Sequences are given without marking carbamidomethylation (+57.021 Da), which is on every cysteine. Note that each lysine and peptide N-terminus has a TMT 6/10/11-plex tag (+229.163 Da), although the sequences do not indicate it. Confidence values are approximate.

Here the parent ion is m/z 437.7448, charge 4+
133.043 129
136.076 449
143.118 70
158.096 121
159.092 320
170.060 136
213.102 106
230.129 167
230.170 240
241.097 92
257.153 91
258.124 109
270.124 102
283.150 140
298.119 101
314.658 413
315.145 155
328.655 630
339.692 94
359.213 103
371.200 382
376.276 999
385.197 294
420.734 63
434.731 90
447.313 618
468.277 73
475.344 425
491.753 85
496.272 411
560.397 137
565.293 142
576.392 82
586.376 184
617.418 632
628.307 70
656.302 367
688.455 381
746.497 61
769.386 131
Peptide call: EHCIVNYQVK, near certain, 99%
PTMs: only the fixed ones
Chemical formula: C72[13C]8H128N18[15N]2O21S
Mass error: +0.5 ppm
Matched intensity: 50%
Cleavages seen: 8 of 9
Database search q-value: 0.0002
Source protein: Carboxymethylenebutenolidase homolog (Cmbl, Q8R1G2)
Measured neutral mass: 1746.950 Da
Order taken from the database: Y7-Q8
Fragment matches: y1 = 376.276, y2 = 475.344, b1 = 359.213, b2 = 496.272, b3 = 656.302, b3 2+ = 328.655, b4 = 769.386, b4 2+ = 385.197, b5 2+ = 434.731, b6 2+ = 491.753, y3-NH3 = 586.376, a2 = 468.277, a3 = 628.307, Imm-C(cam) = 133.043, Imm-Y = 136.076, tag ion = 230.170

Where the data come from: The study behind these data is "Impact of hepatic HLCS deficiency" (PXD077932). Sample species: Mus musculus. Recorded for this sample: run type: fraction series; material: liver; genotype: Hlcs floxed; time: 24 h fasted; tmt mix: eGFP-injected control and iCre-injected Hlcs liver knockout; fraction: 2. Cleaved with trypsin. Spectra were recorded on Orbitrap Fusion Lumos using HCD fragmentation.